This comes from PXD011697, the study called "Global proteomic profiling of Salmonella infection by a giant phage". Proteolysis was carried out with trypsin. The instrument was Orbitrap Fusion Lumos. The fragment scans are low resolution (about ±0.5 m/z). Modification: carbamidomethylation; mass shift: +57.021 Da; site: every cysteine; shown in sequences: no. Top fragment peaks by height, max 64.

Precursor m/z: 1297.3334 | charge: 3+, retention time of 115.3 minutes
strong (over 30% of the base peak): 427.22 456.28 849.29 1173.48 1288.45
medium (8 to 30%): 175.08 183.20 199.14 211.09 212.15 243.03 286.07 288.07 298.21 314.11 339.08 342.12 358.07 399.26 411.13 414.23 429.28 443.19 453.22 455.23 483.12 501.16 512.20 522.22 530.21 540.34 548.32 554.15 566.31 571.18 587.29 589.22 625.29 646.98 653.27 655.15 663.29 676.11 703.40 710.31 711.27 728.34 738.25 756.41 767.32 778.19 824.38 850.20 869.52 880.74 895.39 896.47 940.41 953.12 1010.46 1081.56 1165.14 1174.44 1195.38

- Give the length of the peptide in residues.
  It has 38 residues.

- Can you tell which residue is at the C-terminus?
  Arginine, written R.

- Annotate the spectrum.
  175.08 → y1
211.09 → b2
288.07 → y2
411.13 → b4
522.22 → b5-H2O
530.21 → y4-H2O
540.34 → b5
548.32 → y4
587.29 → y10 2+
653.27 → b6
663.29 → y5
710.31 → b7
767.32 → b8
778.19 → y6
824.38 → b9
849.29 → y7
850.20 → y7 isotope
895.39 → b10
896.47 → b10 isotope
953.12 → b20 2+
1010.46 → b11
1081.56 → b12
1173.48 → y10
1174.44 → y10 isotope
1195.38 → b13
1288.45 → y11

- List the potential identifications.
  LPLSEIGGGADANPIQNLSGADGIVEIDPNIADDFIIR
Assignment confidence: 99%

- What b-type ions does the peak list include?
  b2, b4, b5, b6, b7, b8, b9, b10, b11, b12, b13 and b20.

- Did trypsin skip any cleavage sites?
  The peptide contains none.

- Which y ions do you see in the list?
  y1, y2, y4, y5, y6, y7, y10 and y11.